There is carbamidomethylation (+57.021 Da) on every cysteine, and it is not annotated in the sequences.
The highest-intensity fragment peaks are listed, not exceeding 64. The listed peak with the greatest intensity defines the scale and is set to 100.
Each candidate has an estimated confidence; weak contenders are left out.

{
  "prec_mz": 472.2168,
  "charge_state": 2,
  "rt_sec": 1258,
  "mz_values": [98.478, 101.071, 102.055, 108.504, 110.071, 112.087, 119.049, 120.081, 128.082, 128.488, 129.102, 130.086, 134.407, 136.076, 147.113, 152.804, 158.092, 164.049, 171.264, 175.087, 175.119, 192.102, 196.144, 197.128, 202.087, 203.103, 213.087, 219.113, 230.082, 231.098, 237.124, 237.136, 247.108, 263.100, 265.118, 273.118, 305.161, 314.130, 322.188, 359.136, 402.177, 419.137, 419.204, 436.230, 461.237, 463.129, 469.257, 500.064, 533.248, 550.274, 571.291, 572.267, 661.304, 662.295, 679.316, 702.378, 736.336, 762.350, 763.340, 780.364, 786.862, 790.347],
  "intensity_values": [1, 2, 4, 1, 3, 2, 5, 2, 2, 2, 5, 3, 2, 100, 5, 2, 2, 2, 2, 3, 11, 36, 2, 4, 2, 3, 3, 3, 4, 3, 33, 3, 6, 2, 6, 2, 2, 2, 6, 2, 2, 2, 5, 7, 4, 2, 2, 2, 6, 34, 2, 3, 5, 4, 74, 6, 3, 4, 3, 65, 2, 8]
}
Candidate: YTENNFR
Confidence: 0.99
Modified residues: none; Calculated monoisotopic mass: 942.4195 Da; Precursor mass error: -0.5 ppm; Share of listed intensity explained: 73%; Residues whose order the peaks leave open: none
Labelled peaks:
- immonium E, 102.06
- immonium R-NH3, 112.09
- immonium F, 120.08
- immonium Y, 136.08
- y1-NH3, 158.09
- y1, 175.12
- internal-TE-CO, 203.10
- internal-TE-H2O, 213.09
- internal-TE, 231.10
- a2, 237.12
- b2-H2O, 247.11
- b2, 265.12
- y2-NH3, 305.16
- y2, 322.19
- y3-NH3, 419.20
- y3, 436.23
- y4-NH3, 533.25
- y4, 550.27
- y5-H2O, 661.30
- y5-NH3, 662.30
- y5, 679.32
- y6-H2O, 762.35
- y6-NH3, 763.34
- y6, 780.36

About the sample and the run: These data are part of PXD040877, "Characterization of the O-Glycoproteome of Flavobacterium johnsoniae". Sample species: Flavobacterium johnsoniae UW101. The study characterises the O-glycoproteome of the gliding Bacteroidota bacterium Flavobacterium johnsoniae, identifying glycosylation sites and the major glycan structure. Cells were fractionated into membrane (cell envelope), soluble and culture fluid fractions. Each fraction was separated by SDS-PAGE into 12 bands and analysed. Recorded for this sample: strain: UW101; extract: SDS-PAGE gel bands, trypsin digest. Digest: trypsin. The mass spectrometer was Orbitrap Fusion Lumos.